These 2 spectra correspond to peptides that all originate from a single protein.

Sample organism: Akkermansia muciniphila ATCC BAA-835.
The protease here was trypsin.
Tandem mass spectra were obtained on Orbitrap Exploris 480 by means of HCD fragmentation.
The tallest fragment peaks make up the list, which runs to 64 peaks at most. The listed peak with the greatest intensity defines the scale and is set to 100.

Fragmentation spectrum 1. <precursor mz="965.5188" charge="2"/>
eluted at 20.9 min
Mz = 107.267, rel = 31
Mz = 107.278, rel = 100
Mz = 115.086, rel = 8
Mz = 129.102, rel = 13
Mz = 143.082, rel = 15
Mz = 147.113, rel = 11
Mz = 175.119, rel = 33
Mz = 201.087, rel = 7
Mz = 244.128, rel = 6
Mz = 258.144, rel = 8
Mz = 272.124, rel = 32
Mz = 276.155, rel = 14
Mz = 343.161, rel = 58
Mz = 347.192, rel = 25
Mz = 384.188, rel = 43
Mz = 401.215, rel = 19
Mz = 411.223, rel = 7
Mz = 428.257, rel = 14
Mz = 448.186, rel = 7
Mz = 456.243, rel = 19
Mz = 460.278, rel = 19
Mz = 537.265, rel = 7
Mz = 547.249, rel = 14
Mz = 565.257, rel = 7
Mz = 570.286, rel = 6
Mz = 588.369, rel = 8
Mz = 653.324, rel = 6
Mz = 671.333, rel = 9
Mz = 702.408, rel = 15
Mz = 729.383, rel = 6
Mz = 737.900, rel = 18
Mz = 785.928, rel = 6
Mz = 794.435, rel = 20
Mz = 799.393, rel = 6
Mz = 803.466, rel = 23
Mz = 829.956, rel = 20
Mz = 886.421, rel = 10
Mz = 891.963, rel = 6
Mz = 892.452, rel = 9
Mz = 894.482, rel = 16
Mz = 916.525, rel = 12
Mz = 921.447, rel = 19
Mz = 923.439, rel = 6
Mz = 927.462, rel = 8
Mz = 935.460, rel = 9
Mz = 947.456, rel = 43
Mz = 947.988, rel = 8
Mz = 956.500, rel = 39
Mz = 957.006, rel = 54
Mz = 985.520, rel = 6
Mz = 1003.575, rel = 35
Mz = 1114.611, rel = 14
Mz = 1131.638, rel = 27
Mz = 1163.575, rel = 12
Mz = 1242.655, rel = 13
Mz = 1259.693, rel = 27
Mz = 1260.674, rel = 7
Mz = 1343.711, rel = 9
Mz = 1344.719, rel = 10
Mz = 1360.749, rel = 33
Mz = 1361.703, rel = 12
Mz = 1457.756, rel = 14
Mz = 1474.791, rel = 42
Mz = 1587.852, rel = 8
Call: AAEALNTQQSLTNKLAEK - 99%
Explained peaks: 115.086: a2, 129.102: y1-H2O, 143.082: b2, 147.113: y1, 201.087: internal AE, 244.128: a3, 258.144: y2-H2O, 272.124: b3, 276.155: y2, 343.161: b4, 347.192: y3, 456.243: b5, 460.278: y4, 570.286: b6, 588.369: y5, 653.324: b7-H2O, 671.333: b7, 702.408: y6, 729.383: y13-NH3 2+, 737.900: y13 2+, 785.928: y14-NH3 2+, 794.435: y14 2+, 799.393: b8, 803.466: y7, 829.956: y15 2+, 892.452: b17 2+, 894.482: y16 2+, 927.462: b9, 956.500: parent-H2O 2+, 957.006: parent-NH3 2+, 1003.575: y9, 1114.611: y10-NH3, 1131.638: y10, 1242.655: y11-NH3, 1259.693: y11, 1343.711: y12-NH3, 1344.719: y12-NH3 13C, 1360.749: y12, 1457.756: y13-NH3, 1474.791: y13, 1587.852: y14

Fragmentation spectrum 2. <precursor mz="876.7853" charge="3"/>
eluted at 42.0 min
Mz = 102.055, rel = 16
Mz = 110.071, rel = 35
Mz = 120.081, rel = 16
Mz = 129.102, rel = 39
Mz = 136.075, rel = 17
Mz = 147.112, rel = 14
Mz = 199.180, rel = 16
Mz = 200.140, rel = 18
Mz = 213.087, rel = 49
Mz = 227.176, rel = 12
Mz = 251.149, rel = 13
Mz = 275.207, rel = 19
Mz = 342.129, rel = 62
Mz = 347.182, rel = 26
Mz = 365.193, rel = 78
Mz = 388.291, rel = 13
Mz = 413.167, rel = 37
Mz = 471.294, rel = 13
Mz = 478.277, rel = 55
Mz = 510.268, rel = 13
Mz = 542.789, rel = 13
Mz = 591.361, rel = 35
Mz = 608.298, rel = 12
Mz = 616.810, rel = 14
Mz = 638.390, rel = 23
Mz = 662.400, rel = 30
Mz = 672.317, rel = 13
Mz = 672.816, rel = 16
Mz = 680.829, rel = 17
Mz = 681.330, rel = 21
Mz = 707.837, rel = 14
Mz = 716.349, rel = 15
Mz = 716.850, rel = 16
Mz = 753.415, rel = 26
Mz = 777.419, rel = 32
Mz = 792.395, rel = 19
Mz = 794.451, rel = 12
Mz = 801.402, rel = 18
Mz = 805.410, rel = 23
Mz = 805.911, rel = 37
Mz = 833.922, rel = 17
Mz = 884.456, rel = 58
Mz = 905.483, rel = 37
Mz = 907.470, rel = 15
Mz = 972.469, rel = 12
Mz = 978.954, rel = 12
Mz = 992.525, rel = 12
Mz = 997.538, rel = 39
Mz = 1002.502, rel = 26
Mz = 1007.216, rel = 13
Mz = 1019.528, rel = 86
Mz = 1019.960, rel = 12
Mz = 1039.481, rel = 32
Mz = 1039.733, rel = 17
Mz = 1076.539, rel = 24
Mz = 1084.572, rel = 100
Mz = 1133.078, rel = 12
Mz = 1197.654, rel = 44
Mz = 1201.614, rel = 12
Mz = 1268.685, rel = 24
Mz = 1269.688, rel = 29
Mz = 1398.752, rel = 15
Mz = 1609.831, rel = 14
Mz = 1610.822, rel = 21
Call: NIHILADQNPDEALSIMDSYLKK - 99%
Explained peaks: 102.055: imm. E, 110.071: imm. H, 129.102: y1-H2O, 136.075: imm. Y, 147.112: y1, 199.180: internal IL-CO, 200.140: a2, 213.087: internal PD, 227.176: internal IL, 251.149: internal IH, 275.207: y2, 342.129: internal PDE, 347.182: b3-H2O, 365.193: b3, 388.291: y3, 413.167: internal PDEA, 478.277: b4, 510.268: b9 2+, 542.789: y9 2+, 591.361: b5, 638.390: y5, 662.400: b6, 672.317: b12-NH3 2+, 672.816: b12-NH3 2+ 13C, 680.829: b12 2+, 681.330: b12 2+ 13C, 707.837: b13-NH3 2+, 716.349: b13 2+, 716.850: b13 2+ 13C, 753.415: y6, 777.419: b7, 805.410: y14 2+, 805.911: y14 2+ 13C, 884.456: y7, 905.483: b8, 997.538: y8, 1002.502: b9-NH3, 1019.528: b9, 1084.572: y9, 1197.654: y10, 1268.685: y11, 1269.688: y11 13C

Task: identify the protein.
Thioredoxin domain-containing protein (Amuc_1484, B2UL33).

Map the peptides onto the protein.
AAEALNTQQSLTNKLAEK (140-157), NIHILADQNPDEALSIMDSYLKK (226-248).

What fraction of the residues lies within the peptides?
41 out of 339 residues (12%).